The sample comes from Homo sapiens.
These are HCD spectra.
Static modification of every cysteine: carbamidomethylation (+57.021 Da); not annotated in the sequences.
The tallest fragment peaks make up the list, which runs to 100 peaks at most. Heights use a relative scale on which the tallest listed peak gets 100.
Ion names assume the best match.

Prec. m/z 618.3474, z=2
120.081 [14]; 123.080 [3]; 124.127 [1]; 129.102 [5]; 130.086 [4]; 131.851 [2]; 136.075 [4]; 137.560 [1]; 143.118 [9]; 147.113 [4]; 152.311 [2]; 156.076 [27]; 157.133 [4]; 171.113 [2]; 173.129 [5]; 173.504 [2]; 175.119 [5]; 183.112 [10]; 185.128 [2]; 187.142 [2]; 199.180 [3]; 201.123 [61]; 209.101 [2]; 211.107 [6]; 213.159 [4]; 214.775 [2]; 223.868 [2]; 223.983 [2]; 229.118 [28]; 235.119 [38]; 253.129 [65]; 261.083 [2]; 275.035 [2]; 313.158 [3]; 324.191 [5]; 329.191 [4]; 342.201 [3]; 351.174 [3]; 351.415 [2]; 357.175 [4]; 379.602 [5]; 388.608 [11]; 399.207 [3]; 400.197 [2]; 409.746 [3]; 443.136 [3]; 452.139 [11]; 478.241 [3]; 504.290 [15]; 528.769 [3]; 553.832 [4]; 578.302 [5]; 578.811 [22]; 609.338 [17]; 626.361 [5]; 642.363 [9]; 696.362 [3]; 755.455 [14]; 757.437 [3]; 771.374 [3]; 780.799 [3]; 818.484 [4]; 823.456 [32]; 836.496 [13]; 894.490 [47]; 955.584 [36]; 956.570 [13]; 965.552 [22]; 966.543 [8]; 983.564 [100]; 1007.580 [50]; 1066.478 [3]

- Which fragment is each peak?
  - y1+, 156.076
- y2+, 253.129
- y3+, 400.197
- y7+, 823.456
- y8+, 894.490
- y9+, 1007.580
- y9++, 504.290
- y10++, 553.832
- b2+, 229.118
- b3+, 342.201
- b6+, 626.361
- b8+, 836.496
- b9+, 983.564
- y2-H2O+, 235.119
- b2-H2O+, 211.107
- b3-H2O+, 324.191
- b8-H2O+, 818.484
- b8-H2O++, 409.746
- b9-H2O+, 965.552
- b9-NH3+, 966.543
- a2+, 201.123
- precursor-H2O++, 609.338
- internal LA-CO, 157.133
- internal LA, 185.128
- internal VL, 213.159
- imm. F, 120.081

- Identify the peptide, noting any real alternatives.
  #1 EVLAGRPLFPH, probability 99%

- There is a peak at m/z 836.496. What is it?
  It is b8+ at m/z 836.496: the first 8 residues (EVLAGRPL), charge 1+.

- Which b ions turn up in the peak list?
  b2, b3, b6, b8 and b9.

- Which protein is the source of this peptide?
  Heterogeneous nuclear ribonucleoprotein U (HNRNPU, Q00839), residues 437 to 447.